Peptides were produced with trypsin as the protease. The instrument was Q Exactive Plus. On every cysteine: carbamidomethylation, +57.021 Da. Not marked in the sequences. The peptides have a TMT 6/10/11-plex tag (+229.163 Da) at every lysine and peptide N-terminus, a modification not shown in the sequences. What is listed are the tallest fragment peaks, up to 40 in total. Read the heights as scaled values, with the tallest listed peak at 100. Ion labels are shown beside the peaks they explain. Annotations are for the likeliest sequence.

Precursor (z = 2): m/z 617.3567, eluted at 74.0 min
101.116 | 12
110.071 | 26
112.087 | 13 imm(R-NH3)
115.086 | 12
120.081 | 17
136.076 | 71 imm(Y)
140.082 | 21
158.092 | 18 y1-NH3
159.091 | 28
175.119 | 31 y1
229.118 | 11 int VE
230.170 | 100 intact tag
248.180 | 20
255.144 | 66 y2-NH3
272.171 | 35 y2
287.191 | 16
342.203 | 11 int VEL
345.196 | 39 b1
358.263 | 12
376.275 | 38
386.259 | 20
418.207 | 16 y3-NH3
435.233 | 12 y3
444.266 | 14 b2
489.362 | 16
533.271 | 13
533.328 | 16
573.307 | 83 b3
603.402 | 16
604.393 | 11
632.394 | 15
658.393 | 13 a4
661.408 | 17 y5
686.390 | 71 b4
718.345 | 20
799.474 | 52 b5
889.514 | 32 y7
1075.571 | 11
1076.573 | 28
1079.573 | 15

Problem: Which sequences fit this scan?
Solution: DVELLYPR (very high)

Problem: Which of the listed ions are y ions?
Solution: y1, y2, y3, y5 and y7.